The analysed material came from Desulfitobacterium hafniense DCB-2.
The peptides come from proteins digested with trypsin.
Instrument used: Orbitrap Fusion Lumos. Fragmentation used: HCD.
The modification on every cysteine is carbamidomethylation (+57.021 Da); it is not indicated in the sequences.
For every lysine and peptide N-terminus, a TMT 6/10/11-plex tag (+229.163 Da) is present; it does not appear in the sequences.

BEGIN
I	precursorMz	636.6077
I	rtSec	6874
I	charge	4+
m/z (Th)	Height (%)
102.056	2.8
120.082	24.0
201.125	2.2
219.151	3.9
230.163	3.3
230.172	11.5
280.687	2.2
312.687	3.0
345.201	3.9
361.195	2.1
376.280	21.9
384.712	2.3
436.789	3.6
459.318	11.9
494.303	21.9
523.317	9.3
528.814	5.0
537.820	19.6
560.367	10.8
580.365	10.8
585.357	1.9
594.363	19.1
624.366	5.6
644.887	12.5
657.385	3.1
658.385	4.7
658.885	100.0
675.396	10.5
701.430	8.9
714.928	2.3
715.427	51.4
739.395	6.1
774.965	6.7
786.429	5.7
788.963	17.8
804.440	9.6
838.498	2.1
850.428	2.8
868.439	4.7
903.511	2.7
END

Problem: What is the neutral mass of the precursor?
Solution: (m/z − 1.00728) × 4 = 2542.402 Da.

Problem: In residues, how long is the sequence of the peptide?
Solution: Peptide length = 16 residues.

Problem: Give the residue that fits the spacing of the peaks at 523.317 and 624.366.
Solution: The step is 101.049; threonine (T) has residue mass 101.048 and matches it.

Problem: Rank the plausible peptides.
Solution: DGIKDSIELFVEDTM(+15.99)K 0.99

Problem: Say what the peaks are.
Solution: {"b(8)(2+)": 658.885, "b(9)(2+)": 715.427, "immonium F": 120.082, "b(5)(2+)": 494.303, "y(1)": 376.280, "b(6)(2+)": 537.820, "b(7)(2+)": 594.363, "b(10)(2+)": 788.963, "y(2)-64": 459.318, "intact tag": 230.172, "y(3)-64": 560.367, "y(4)-64": 675.396, "y(5)-64": 804.440, "y(2)": 523.317, "y(4)": 739.395, "y(3)": 624.366, "b(6)-18(2+)": 528.814, "y(5)": 868.439, "b(1)": 345.201, "b(4)(2+)": 436.789, "y(3)(2+)": 312.687, "y(5)-18": 850.428, "immonium E": 102.056, "y(6)-64": 903.511, "int. SI": 201.125, "y(3)-64(2+)": 280.687, "y(4)-18(2+)": 361.195, "b(11)(2+)": 838.498, "b(7)-18(2+)": 585.357}

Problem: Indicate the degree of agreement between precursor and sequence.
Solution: The mass error is +8.2 ppm, as the calculated m/z is 636.6025.

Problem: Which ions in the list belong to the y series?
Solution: y1, y2, y3, y4 and y5.

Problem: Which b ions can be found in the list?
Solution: b1, b4, b5, b6, b7, b8, b9, b10 and b11.

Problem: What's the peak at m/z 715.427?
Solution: m/z: 715.427 | Ion: b(9)(2+) | Description: the first 9 residues (DGIKDSIEL), charge 2+